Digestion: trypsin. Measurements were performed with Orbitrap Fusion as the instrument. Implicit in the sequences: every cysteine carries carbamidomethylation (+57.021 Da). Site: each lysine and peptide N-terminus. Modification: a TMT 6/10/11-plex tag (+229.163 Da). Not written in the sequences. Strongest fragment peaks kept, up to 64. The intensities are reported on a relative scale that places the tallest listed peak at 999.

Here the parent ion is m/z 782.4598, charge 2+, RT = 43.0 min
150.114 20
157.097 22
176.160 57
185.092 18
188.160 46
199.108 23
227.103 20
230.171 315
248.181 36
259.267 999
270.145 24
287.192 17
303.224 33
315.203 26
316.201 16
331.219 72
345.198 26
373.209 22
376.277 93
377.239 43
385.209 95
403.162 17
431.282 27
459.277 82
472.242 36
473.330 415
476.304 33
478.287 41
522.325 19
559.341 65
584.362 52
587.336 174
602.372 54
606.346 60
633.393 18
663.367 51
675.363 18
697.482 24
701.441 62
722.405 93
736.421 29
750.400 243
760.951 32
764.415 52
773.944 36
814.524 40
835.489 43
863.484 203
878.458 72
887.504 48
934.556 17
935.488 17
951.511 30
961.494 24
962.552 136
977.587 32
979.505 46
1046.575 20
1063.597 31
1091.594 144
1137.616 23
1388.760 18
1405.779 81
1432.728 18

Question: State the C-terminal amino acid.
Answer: K = lysine.

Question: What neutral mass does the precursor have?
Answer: M = (m/z − 1.00728) × 2 = 1562.905 Da.

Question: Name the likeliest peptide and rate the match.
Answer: TQQYIVEPK - 0.99

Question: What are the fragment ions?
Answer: 376.277: y1 | 473.330: y2 | 602.372: y3 | 701.441: y4 | 814.524: y5 | 977.587: y6 | 331.219: b1 | 459.277: b2 | 587.336: b3 | 750.400: b4 | 863.484: b5 | 962.552: b6 | 1091.594: b7 | 584.362: y3-H2O | 303.224: a1 | 431.282: a2 | 559.341: a3 | 722.405: a4 | 835.489: a5 | 934.556: a6 | 1063.597: a7 | 773.944: precursor-NH3++ | 199.108: EP-CO internal | 227.103: EP internal | 230.171: tag ion